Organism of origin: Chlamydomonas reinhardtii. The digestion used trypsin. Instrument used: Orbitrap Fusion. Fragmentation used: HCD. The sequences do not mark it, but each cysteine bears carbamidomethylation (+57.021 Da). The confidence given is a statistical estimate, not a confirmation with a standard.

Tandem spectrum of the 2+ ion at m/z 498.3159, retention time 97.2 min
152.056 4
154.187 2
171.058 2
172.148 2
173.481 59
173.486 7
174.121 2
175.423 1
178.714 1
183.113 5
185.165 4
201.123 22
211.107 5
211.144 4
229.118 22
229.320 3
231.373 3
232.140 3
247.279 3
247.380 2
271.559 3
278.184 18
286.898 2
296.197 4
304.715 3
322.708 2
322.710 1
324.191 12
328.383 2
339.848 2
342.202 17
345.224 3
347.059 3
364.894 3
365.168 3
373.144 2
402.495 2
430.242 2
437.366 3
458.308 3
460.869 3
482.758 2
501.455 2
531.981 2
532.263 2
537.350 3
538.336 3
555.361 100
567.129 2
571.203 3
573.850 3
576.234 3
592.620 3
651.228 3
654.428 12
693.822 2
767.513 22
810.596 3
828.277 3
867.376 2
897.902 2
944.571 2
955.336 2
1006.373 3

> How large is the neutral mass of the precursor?
First m/z − 1.00728, then × 2: 994.617 Da.

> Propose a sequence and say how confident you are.
EVLVPLLGR (very strong)

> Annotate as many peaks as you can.
201.123 is a2, 211.107 is b2-H2O, 211.144 is int. PL, 229.118 is b2, 232.140 is y2, 278.184 is y5(2+), 324.191 is b3-H2O, 342.202 is b3, 345.224 is y3, 458.308 is y4, 538.336 is y5-NH3, 555.361 is y5, 654.428 is y6, 767.513 is y7

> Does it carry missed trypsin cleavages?
Missed cleavages: none.

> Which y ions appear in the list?
y2, y3, y4, y5, y6 and y7.

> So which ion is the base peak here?
m/z 555.361, ion y5, the last 5 residues (PLLGR), charge 1+.